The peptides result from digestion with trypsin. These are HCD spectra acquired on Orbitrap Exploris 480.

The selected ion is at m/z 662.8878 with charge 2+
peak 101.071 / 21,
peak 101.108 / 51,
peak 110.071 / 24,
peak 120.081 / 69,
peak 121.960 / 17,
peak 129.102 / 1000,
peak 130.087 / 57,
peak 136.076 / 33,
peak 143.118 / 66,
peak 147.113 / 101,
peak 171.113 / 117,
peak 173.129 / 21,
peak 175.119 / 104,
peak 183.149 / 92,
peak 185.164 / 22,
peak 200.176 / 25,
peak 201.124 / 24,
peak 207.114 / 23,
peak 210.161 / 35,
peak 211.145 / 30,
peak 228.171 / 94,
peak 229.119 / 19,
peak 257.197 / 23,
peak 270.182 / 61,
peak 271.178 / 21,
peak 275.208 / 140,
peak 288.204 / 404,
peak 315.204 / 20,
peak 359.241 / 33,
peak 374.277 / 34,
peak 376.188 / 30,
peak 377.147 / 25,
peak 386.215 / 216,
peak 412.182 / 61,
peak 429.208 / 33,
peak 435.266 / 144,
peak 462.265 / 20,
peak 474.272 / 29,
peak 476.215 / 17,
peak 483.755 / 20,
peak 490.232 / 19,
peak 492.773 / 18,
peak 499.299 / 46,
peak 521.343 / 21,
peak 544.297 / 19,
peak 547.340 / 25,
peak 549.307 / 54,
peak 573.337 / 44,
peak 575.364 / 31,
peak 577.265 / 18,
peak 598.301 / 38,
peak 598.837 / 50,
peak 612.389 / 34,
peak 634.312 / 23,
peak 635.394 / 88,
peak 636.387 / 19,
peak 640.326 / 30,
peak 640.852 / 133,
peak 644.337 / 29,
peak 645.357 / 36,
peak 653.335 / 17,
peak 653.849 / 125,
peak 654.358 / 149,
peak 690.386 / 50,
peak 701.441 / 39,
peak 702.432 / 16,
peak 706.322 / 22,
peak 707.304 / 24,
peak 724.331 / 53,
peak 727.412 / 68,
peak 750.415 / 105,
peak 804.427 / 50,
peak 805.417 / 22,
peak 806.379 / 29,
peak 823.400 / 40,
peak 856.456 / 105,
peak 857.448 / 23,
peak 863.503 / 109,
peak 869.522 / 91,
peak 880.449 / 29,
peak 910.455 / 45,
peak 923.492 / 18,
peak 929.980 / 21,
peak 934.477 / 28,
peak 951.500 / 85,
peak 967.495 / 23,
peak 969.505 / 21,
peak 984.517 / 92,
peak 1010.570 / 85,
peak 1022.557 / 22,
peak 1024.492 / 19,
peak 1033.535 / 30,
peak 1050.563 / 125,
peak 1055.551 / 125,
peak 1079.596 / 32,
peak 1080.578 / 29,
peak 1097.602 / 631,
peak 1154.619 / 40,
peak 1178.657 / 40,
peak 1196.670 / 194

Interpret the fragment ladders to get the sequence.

The neutral mass of the precursor (m/z 662.8878, 2+) is 1323.761 Da.

y ladder, starting at 19.018 for water plus a proton, read from the C-terminus:
y1 147.113: +128.095 = K
y2 275.208: +128.095 = K
y3 374.277: +99.069 = V
y4 521.343: +147.066 = F
y5 635.394: +114.051 = N
y6 750.415: +115.021 = D
y7 863.503: +113.088 = L/I
y8 1010.570: +147.067 = F
y9 1097.602: +87.032 = S
y10 1196.670: +99.068 = V
From the final y ion to the full peptide (MH+): 128.10 = K

b ladder, read from the N-terminal end, beginning with a proton (1.007):
b2 228.171: +227.164 = tentatively K + V, order unknown
b3 315.204: +87.033 = S
b? 690.386: +375.182 = a stretch of undetermined residues
b? 804.427: +114.041 = N
b? 951.500: +147.073 = F
b? 1050.563: +99.063 = V
b? 1178.657: +128.094 = K
From the last b ion to the whole peptide (MH+, less water): 128.10 = K

Result: KVSFIDNFVKK, 1323.755 Da (calculated). The mass differences alone cannot distinguish L from I.

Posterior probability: 0.99
Fragment assignments:
| m/z | ion |
|---|---|
| 101.108 | a1+ |
| 120.081 | imm F |
| 129.102 | y1-H2O+ |
| 130.087 | y1-NH3+ |
| 147.113 | y1+ |
| 200.176 | a2+ |
| 210.161 | b2-H2O+ |
| 211.145 | b2-NH3+ |
| 228.171 | b2+ |
| 257.197 | y2-H2O+ |
| 275.208 | y2+ |
| 315.204 | b3+ |
| 374.277 | y3+ |
| 376.188 | int(FID) |
| 377.147 | int(DNF) |
| 476.215 | int(DNFV) |
| 490.232 | int(FIDN) |
| 521.343 | y4+ |
| 549.307 | y9++ |
| 598.837 | y10++ |
| 635.394 | y5+ |
| 690.386 | b6+ |
| 750.415 | y6+ |
| 804.427 | b7+ |
| 863.503 | y7+ |
| 934.477 | b8-NH3+ |
| 951.500 | b8+ |
| 1010.570 | y8+ |
| 1033.535 | b9-NH3+ |
| 1050.563 | b9+ |
| 1079.596 | y9-H2O+ |
| 1080.578 | y9-NH3+ |
| 1097.602 | y9+ |
| 1178.657 | b10+ |
| 1196.670 | y10+ |
Probable co-eluting peptide: AVVAQEDLIPNR [z=2] - b2+ 171.113, y1+ 175.119, b3+ 270.182, y3+ 386.215, y4+ 499.299, y6+ 727.412, y7+ 856.456, y8+ 984.517, y9+ 1055.551, y10+ 1154.619